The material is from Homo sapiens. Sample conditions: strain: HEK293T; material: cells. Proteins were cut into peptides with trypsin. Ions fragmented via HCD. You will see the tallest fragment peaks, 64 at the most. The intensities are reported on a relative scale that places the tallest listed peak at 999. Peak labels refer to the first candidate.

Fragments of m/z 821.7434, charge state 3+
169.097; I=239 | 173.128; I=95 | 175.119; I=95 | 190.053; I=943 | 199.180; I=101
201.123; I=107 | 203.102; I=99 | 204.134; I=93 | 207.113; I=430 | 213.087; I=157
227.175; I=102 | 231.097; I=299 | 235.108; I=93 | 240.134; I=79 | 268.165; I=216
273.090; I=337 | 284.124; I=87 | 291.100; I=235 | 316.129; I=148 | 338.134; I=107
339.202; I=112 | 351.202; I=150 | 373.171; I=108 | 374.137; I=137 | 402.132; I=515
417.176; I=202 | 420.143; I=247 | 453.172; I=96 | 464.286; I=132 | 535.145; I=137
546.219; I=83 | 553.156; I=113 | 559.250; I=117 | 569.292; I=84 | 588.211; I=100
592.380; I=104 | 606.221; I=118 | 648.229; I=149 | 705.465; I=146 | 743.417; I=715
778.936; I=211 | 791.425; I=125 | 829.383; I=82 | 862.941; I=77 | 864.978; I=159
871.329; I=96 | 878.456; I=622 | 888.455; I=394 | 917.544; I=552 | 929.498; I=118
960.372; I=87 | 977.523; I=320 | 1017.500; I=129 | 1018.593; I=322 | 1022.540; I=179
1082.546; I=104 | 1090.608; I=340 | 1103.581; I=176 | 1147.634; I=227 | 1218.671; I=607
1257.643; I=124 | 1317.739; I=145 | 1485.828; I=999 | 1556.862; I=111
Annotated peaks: [(1485.828, "y14"), (190.053, "b1"), (743.417, "y14(2+)"), (1218.671, "y11"), (917.544, "y8"), (402.132, "b3-H2O"), (273.090, "b2-H2O"), (1018.593, "y9"), (231.097, "internal-TE"), (420.143, "b3"), (169.097, "internal-AP"), (291.100, "b2"), (1147.634, "y10"), (268.165, "internal-PAV"), (778.936, "y15(2+)"), (417.176, "internal-TEW"), (1022.540, "y19(2+)"), (864.978, "y17(2+)"), (213.087, "internal-PD"), (351.202, "y3"), (316.129, "internal-EW"), (705.465, "y6"), (1317.739, "y12"), (464.286, "y4"), (606.221, "b4"), (929.498, "y18(2+)"), (339.202, "internal-APAV"), (1556.862, "y15"), (373.171, "internal-ETAA"), (592.380, "y5"), (588.211, "b4-H2O"), (203.102, "internal-TE-CO"), (204.134, "y2"), (960.372, "b8-H2O"), (569.292, "internal-PAVAET"), (546.219, "internal-TEWE"), (240.134, "internal-AAP")]
Ranking:
  [Acetyl]-M[Oxidation]TEWETAAPAVAETPDIKLFGK - firm, 99%
Mods: acetylation on the N-terminus and oxidation on M1
Elemental formula: C111H171N25O36S
Calculated mass: 2462.2039 Da
Precursor mass error: +1.8 ppm
From protein: Small ribosomal subunit protein uS7 (RPS5, P46782)
Residues: 1-22
Organism: Homo sapiens
Neutral mass: 2462.208 Da
Stretches of unproven order: T6-A7, P9-A10, P15-D16, G21-K22